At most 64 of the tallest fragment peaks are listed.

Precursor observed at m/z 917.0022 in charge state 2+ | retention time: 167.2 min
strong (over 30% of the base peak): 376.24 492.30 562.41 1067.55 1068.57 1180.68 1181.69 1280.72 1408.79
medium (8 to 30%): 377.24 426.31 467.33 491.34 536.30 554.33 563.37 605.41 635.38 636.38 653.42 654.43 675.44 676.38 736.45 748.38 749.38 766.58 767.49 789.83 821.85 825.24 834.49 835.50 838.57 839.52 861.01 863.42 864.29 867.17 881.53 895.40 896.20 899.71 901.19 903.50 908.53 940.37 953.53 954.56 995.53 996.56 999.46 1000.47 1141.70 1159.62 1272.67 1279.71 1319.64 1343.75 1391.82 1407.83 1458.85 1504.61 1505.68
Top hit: SPAGLQVLNDYLADK(tmt)
Conf.: 0.99
PTMs: a TMT 6/10/11-plex tag on K15; Molecular formula: C79[13C]4H134N19[15N]O26; Error: +0.9 ppm; Bond coverage: 11 of 14; Protein's organism: Homo sapiens; Order taken from the database: S1-P2, A3-L5
Interpreted peaks: 376.24 is y1+; 377.24 is y1+ M+1; 426.31 is b5+; 491.34 is y2+; 536.30 is b6-H2O+; 554.33 is b6+; 562.41 is y3+; 563.37 is y3+ M+1; 635.38 is b7-H2O+; 636.38 is b7-NH3+; 653.42 is b7+; 654.43 is b7+ M+1; 675.44 is y4+; 676.38 is y4+ M+1; 748.38 is b8-H2O+; 766.58 is b8+; 825.24 is y13++; 838.57 is y5+; 863.42 is b9-NH3+; 953.53 is y6+; 995.53 is b10+; 1067.55 is y7+; 1180.68 is y8+; 1279.71 is y9+; 1407.83 is y10+

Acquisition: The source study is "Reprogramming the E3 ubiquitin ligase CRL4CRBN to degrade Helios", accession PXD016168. Sampled organism(s): Homo sapiens. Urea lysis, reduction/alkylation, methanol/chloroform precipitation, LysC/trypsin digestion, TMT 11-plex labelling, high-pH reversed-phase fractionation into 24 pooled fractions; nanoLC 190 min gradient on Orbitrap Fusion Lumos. Sample details: run type: fraction series; strain: Jurkat; material: cells; health: T-cell acute lymphoblastic leukemia cell line; time: 4 hours; tmt channels: vehicle (DMSO) x3, ALV1 1 µM, ALV2 1 µM; fraction: 10. Digest: trypsin. Precursors were fragmented using CID; instrument: Orbitrap Fusion Lumos. Fragment tolerance: 0.5 m/z.